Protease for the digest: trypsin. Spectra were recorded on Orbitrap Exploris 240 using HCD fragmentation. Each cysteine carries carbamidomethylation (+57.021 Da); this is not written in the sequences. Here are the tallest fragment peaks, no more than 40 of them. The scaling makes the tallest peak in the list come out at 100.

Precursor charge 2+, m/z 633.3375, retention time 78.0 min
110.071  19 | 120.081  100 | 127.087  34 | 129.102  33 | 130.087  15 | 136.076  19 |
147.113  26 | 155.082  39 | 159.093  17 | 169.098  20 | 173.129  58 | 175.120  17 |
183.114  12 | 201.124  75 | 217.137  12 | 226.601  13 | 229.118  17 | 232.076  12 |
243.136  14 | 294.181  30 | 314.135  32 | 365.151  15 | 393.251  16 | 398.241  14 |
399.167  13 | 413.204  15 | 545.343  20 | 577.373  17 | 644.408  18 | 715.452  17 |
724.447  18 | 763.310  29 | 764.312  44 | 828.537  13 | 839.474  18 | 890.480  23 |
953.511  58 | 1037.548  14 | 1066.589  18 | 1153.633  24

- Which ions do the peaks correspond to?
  [(175.120, "y1"), (545.343, "y5"), (644.408, "y6"), (890.480, "y8"), (1037.548, "y9"), (229.118, "b2"), (201.124, "a2"), (120.081, "F immonium")]

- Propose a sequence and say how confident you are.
  DLFDMVIVSAR
Certainty: secure, 99%
Close rivals: n/a
Probably co-isolated: LSLNDFALVFK [z=2] - y1 147.113, y2 294.181, y3 393.251, y5 577.373, y7 839.474, y8 953.511, y10 1153.633